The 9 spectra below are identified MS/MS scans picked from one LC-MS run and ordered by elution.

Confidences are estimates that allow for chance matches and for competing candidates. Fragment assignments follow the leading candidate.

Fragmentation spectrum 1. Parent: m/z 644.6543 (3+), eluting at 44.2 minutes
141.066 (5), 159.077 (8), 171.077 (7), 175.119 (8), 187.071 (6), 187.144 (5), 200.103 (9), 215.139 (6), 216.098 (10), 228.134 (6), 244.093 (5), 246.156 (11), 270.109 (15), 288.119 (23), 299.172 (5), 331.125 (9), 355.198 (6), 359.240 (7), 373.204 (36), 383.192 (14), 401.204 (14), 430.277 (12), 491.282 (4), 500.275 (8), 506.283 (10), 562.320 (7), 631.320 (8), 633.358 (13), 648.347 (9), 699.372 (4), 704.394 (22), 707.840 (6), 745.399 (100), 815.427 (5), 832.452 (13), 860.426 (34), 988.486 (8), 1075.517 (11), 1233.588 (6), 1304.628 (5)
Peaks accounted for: 175.12 [y(1) +R]; 246.16 [y(2) +A]; 359.24 [y(3) +I]; 430.28 [y(4) +A]; 648.35 [y(5) +W[Dioxidation]]; 745.40 [y(6) +P]; 373.20 [y(6)(2+)]; 860.43 [y(7) +D]; 988.49 [y(8) +Q]; 1075.52 [y(9) +S]; 1233.59 [y(11) +SA]; 1304.63 [y(12) +A]; 187.07 [b(2) +AD]; 288.12 [b(3) +T]; 401.20 [b(4) +L]; 500.28 [b(5) +V]; 699.37 [b(7) +QA]; 631.32 [y(5)-17]; 707.84 [y(13)-18(2+)]; 270.11 [b(3)-18]; 383.19 [b(4)-18]; 159.08 [a(2)]; 187.14 [internal TL-28]; 200.10 [internal QA]; 215.14 [internal TL]; 216.10 [internal SQ]; 228.13 [internal VQ]; 244.09 [internal QD]; 299.17 [internal VQA]; 331.13 [internal SQD]
Suggested sequence: ADTLVQASASQDPW[Dioxidation]AIAR
How sure: 90%
Modified residues: dioxidation on W14
Protein: ABC transporter (frcB, Q0K137)

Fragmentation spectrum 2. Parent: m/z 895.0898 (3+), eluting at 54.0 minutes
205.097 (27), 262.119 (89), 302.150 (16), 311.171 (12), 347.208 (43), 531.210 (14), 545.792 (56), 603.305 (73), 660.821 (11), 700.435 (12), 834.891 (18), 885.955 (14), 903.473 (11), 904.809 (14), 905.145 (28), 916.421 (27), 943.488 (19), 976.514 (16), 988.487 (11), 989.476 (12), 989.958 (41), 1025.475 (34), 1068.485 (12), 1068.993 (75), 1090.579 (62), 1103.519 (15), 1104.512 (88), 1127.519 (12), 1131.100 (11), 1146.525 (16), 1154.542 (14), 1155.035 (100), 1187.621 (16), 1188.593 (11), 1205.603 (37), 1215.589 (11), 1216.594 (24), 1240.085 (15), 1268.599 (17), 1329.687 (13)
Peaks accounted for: 1090.58 [y(10)]; 545.79 [y(10)(2+)]; 1205.60 [y(11) +N[Deamidated]]; 603.31 [y(11)(2+)]; 660.82 [y(12)(2+) +N[Deamidated]]; 834.89 [y(15)(2+) +SFN]; 916.42 [y(16)(2+) +Y]; 989.96 [y(17)(2+) +F]; 1025.48 [y(18)(2+) +A]; 1068.99 [y(19)(2+) +S]; 1104.51 [y(20)(2+) +A]; 1155.04 [y(21)(2+) +T]; 1240.09 [y(23)(2+) +GL]; 1268.60 [y(24)(2+) +G]; 205.10 [b(2) +FG]; 262.12 [b(3) +G]; 1146.53 [y(21)-17(2+)]
Suggested sequence: FGGLTASAFYSFNN[Deamidated]N[Deamidated]GQEVAGAFRR
How sure: 98%
Modified residues: deamidation on N14 and deamidation on N15
Protein: Porin (H16_A3402, Q0K6A1)

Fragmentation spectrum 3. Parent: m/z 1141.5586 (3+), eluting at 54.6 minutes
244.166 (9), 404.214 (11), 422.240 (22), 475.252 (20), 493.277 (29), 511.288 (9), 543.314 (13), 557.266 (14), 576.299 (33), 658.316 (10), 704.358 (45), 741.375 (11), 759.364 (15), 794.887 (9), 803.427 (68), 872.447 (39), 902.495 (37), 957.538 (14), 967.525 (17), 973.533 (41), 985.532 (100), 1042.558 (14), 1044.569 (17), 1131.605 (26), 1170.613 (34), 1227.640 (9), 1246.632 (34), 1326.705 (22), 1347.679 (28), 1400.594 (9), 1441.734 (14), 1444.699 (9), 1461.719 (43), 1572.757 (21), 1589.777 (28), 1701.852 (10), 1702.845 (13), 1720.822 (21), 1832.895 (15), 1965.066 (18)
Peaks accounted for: 404.21 [y(3) +QEK]; 475.25 [y(4) +A]; 576.30 [y(5) +T]; 704.36 [y(6) +Q]; 803.43 [y(7) +V]; 902.50 [y(8) +V]; 973.53 [y(9) +A]; 1044.57 [y(10) +A]; 1131.61 [y(11) +S]; 1246.63 [y(12) +D]; 1347.68 [y(13) +T]; 1461.72 [y(14) +N]; 1589.78 [y(15) +Q]; 1720.82 [y(16) +M]; 557.27 [b(5)]; 658.32 [b(6) +T]; 759.36 [b(7) +T]; 872.45 [b(8) +L]; 985.53 [b(9) +I]; 1042.56 [b(10) +G]; 1170.61 [b(11) +Q]; 1227.64 [b(12) +G]; 1326.71 [b(13) +V]; 1441.73 [b(14) +D]; 794.89 [b(15)(2+) +M[Oxidation]]; 1701.85 [b(16) +L]; 1832.90 [b(17) +M]; 1444.70 [y(14)-17]; 1572.76 [y(15)-17]; 967.53 [b(9)-18]; 957.54 [a(9)]; 1702.85 [b(16) 13C]
Suggested sequence: EREAATTLIGQGVDM[Oxidation]LMQNTDSAAVVQTAQEK selected as M+1
How sure: 99%
Modified residues: oxidation on M15
Protein: ABC-type transporter, periplasmic component (H16_A0935, Q0KD40)

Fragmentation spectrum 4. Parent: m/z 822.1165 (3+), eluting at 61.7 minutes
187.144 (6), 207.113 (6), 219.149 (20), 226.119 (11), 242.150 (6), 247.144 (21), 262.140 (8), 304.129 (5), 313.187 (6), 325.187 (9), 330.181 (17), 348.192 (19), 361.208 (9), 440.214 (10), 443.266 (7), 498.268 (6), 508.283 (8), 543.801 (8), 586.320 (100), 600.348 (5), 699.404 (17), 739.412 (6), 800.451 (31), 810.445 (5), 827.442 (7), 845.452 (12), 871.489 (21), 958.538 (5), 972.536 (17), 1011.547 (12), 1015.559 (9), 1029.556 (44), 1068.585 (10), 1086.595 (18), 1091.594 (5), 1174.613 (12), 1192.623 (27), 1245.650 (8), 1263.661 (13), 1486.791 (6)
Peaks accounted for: 262.14 [y(2) +DK]; 361.21 [y(3) +V]; 586.32 [y(5) +PQ]; 699.40 [y(6) +L]; 800.45 [y(7) +T]; 871.49 [y(8) +A]; 972.54 [y(9) +T]; 1029.56 [y(10) +G]; 1192.62 [y(11) +Y]; 1263.66 [y(12) +A]; 247.14 [b(2) +VF]; 348.19 [b(3) +T]; 845.45 [b(9)]; 958.54 [b(10) +I]; 1015.56 [b(11) +G]; 1086.60 [b(12) +A]; 1011.55 [y(10)-18]; 1174.61 [y(11)-18]; 1245.65 [y(12)-18]; 1486.79 [y(15)-18]; 330.18 [b(3)-18]; 443.27 [b(4)-18]; 827.44 [b(9)-18]; 1068.59 [b(12)-18]; 219.15 [a(2)]; 226.12 [internal PQ]; 242.15 [internal AIG]; 313.19 [internal QAI]; 325.19 [internal PQV]; 440.21 [internal PQVD]
Suggested sequence: VFTIGGAQAIGALAYGTATLPQVDK selected as M+2
How sure: 99%
Modified residues: none
Protein: Histidinol dehydrogenase (hisD, Q0K687)

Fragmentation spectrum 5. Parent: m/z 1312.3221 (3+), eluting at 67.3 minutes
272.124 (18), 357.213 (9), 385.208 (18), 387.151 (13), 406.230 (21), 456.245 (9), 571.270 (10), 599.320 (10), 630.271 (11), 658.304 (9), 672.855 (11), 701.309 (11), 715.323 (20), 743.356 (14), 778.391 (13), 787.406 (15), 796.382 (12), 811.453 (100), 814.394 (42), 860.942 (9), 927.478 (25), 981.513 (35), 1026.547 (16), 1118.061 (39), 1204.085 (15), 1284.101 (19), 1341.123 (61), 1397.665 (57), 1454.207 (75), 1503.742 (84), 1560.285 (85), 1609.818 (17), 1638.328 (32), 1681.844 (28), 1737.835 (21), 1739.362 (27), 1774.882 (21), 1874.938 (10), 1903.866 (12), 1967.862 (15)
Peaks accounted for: 811.45 [y(7)]; 406.23 [y(7)(2+)]; 599.32 [y(11)(2+)]; 672.86 [y(12)(2+) +F]; 787.41 [y(14)(2+) +TQ]; 860.94 [y(15)(2+) +F]; 981.51 [y(17)(2+) +QL]; 1118.06 [y(20)(2+) +SAD]; 1204.09 [y(22)(2+) +GD]; 1284.10 [y(23)(2+) +C[Carbamidomethyl]]; 1341.12 [y(24)(2+) +N]; 1397.67 [y(25)(2+) +L]; 1454.21 [y(26)(2+) +L]; 1503.74 [y(27)(2+) +V]; 1560.29 [y(28)(2+) +I]; 1609.82 [y(29)(2+) +V]; 1638.33 [y(30)(2+) +G]; 1681.84 [y(31)(2+) +S]; 1739.36 [y(32)(2+) +D]; 1774.88 [y(33)(2+) +A]; 385.21 [b(4)]; 456.25 [b(5) +A]; 571.27 [b(6) +D]; 658.30 [b(7) +S]; 715.32 [b(8) +G]; 814.39 [b(9) +V]; 927.48 [b(10) +I]; 1026.55 [b(11) +V]; 796.38 [b(9)-18]; 357.21 [a(4)]; 272.12 [internal AEA]; 387.15 [internal AEAD]
Suggested sequence: AIAEADSGVIVLLNC[Carbamidomethyl]GDSADQLFTQFSALDAPQSRPR selected as M+2
How sure: 99%
Modified residues: carbamidomethylation on C15

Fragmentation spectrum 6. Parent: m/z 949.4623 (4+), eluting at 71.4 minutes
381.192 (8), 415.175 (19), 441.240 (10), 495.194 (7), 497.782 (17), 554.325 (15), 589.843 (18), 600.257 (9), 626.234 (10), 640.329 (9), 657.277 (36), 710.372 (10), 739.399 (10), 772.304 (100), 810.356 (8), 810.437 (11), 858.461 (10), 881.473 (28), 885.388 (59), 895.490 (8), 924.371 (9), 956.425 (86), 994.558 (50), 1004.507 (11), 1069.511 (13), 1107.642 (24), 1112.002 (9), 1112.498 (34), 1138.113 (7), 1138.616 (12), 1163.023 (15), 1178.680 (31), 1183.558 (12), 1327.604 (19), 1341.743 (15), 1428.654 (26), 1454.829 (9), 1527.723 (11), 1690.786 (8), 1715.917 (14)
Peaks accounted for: 1527.72 [y(29)(2+)]; 640.33 [b(6)]; 739.40 [b(7) +V]; 810.44 [b(8) +A]; 881.47 [b(9) +A]; 441.24 [b(9)(2+)]; 994.56 [b(10) +L]; 497.78 [b(10)(2+)]; 1107.64 [b(11) +I]; 554.33 [b(11)(2+)]; 1178.68 [b(12) +A]; 589.84 [b(12)(2+)]; 1341.74 [b(13) +Y]; 1454.83 [b(14) +L]
Suggested sequence: VGKPEEVAALIAYLC[Carbamidomethyl]SEDAAYVTGSNIAINGGQHM[Oxidation]Q selected as M+2
How sure: 85%
Modified residues: carbamidomethylation on C15 and oxidation on M35
Protein: Beta-ketoacyl-ACP reductase (BJN34_11080, A0A1U9UPA3)

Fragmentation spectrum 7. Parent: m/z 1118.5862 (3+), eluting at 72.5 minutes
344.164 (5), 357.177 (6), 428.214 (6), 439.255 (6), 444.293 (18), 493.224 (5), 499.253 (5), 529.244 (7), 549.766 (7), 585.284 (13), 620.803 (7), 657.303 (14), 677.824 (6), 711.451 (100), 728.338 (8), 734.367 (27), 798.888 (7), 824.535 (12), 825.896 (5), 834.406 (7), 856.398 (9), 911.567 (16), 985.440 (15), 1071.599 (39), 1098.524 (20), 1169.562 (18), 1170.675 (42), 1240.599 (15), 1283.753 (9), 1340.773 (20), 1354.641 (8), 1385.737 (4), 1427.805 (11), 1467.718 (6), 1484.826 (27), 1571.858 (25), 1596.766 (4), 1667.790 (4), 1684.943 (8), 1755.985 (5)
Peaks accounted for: 444.29 [y(4)]; 711.45 [y(7) +PGL]; 824.54 [y(8) +L]; 911.57 [y(9) +S]; 1071.60 [y(10) +C[Carbamidomethyl]]; 1170.68 [y(11) +V]; 1283.75 [y(12) +I]; 1340.77 [y(13) +G]; 1427.81 [y(14) +S]; 1484.83 [y(15) +G]; 1571.86 [y(16) +S]; 1684.94 [y(17) +L]; 1755.99 [y(18) +A]; 344.16 [b(3) +PVM[Oxidation]]; 529.24 [b(5) +NA]; 657.30 [b(6) +Q]; 728.34 [b(7) +A]; 856.40 [b(8) +Q]; 985.44 [b(9) +E]; 1098.52 [b(10) +L]; 1169.56 [b(11) +A]; 1240.60 [b(12) +A]; 1354.64 [b(13) +N]; 1467.72 [b(14) +L]; 1596.77 [b(15) +E]; 357.18 [internal NLE]; 428.21 [internal ANLE]
Suggested sequence: PVM[Oxidation]NAQAQELAANLEALSGSGIVC[Carbamidomethyl]SLPGLGLVR selected as M+2
How sure: 99%
Modified residues: oxidation on M3 and carbamidomethylation on C24
Protein: Aminomethyltransferase (gcvT2, Q0KBC2)

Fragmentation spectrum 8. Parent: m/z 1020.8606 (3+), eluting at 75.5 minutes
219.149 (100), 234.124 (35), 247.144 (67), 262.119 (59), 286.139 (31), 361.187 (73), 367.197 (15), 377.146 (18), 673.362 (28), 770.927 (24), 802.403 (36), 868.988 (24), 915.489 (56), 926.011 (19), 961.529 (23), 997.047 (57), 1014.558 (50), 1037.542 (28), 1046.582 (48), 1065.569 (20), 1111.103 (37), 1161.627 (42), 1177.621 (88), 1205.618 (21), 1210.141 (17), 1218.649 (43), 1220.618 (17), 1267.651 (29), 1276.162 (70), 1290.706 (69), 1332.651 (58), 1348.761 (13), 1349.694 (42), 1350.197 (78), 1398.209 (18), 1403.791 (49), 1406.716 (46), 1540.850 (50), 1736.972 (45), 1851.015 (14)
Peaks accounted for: 673.36 [y(5)]; 802.40 [y(6) +E]; 915.49 [y(7) +L]; 1014.56 [y(8) +V]; 1177.62 [y(9) +Y]; 1290.71 [y(10) +L]; 1403.79 [y(11) +L]; 1540.85 [y(12) +H]; 770.93 [y(12)(2+)]; 1736.97 [y(14) +PV]; 868.99 [y(14)(2+)]; 1851.02 [y(15) +N]; 926.01 [y(15)(2+)]; 961.53 [y(16)(2+) +A]; 997.05 [y(17)(2+) +A]; 1046.58 [y(18)(2+) +V]; 1111.10 [y(19)(2+) +E]; 1161.63 [y(20)(2+) +T]; 1218.65 [y(21)(2+) +N]; 1276.16 [y(22)(2+) +D]; 1349.69 [y(23)(2+) +F]; 1406.72 [y(24)(2+) +N]; 247.14 [b(2) +VF]; 361.19 [b(3) +N]; 1210.14 [y(21)-17(2+)]; 1267.65 [y(22)-17(2+)]; 1398.21 [y(24)-17(2+)]; 219.15 [a(2)]; 234.12 [internal FN-28]; 262.12 [internal FN]; 377.15 [internal NFD]; 1350.20 [y(23)(2+) 13C]
Suggested sequence: VFNFDNTEVAANPVHLLYVLEQQIER selected as M+2
How sure: 99%
Modified residues: none
Protein: Serine protein kinase (prkA, Q0K3C7)

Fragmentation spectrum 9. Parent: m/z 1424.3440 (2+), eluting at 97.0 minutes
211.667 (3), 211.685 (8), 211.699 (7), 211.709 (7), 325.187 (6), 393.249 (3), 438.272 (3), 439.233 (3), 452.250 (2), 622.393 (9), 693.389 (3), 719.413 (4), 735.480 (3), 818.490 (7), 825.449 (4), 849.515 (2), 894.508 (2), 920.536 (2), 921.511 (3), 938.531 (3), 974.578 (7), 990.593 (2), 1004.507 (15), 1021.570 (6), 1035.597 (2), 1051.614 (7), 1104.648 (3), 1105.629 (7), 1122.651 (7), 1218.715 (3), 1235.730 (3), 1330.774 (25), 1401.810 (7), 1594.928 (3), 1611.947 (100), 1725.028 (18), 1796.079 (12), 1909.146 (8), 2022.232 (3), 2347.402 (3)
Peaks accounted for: 452.25 [y(4)]; 693.39 [y(7) +AGL]; 1021.57 [y(11)]; 1330.77 [y(14) +PLV]; 1401.81 [y(15) +A]; 1611.95 [y(17) +PL]; 1725.03 [y(18) +I]; 1796.08 [y(19) +A]; 1909.15 [y(20) +L]; 2022.23 [y(21) +L]; 825.45 [b(8)]; 938.53 [b(9) +L]; 1051.61 [b(10) +L]; 1122.65 [b(11) +A]; 1235.73 [b(12) +I]; 1594.93 [y(17)-17]; 921.51 [b(9)-17]; 1104.65 [b(11)-18]; 1105.63 [b(11)-17]; 1218.72 [b(12)-17]; 325.19 [internal LNP]; 438.27 [internal PNLL]; 439.23 [internal LNPN]; 622.39 [internal PNLLLA]
Suggested sequence: ATTLNPNLLLAIPLAPLVGSAIAGLFGTK selected as M+1
How sure: 90%
Modified residues: none
Protein: NADH dehydrogenase chain L (nuoL, Q0KCR9)

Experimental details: Sample source (organism): Cupriavidus necator H16. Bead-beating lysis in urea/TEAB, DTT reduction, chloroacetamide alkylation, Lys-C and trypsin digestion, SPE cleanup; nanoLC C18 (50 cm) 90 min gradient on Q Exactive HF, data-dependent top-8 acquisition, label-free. Digestion protease: trypsin. MS2 spectra: HCD, acquired on Q Exactive HF.